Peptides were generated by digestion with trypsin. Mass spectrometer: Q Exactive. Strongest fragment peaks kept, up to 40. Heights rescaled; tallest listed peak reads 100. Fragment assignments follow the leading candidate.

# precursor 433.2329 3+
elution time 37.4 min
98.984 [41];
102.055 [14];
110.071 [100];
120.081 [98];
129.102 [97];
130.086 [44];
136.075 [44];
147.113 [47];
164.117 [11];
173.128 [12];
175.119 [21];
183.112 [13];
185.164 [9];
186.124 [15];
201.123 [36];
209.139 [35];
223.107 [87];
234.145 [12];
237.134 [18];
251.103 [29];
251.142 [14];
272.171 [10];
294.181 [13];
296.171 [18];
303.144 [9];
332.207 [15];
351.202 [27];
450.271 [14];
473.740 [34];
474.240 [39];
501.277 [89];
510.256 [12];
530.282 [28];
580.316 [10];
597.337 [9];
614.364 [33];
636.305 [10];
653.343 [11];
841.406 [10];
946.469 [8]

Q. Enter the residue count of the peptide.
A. A total of 11 residues.

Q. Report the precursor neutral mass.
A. The expression (m/z − 1.00728) × 3 evaluates to 1296.677 Da.

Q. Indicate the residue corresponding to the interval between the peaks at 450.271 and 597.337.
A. A residue mass of 147.068, that of phenylalanine (F), matches the observed gap of 147.066.

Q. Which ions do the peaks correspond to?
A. y1 (147.11), y2 (294.18), y3 (351.20), y4 (450.27), y5 (597.34), y7 (841.41), b8^2+ (474.24), y1-18 (129.10), y1-17 (130.09), y5-17 (580.32), b2-17 (183.11), imm(E) (102.06), imm(F) (120.08)

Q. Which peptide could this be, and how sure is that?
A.
1. KAEKDEFVGFK [99%]

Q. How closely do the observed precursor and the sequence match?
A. The error is +4.2 ppm, given a calculated m/z of 433.2311.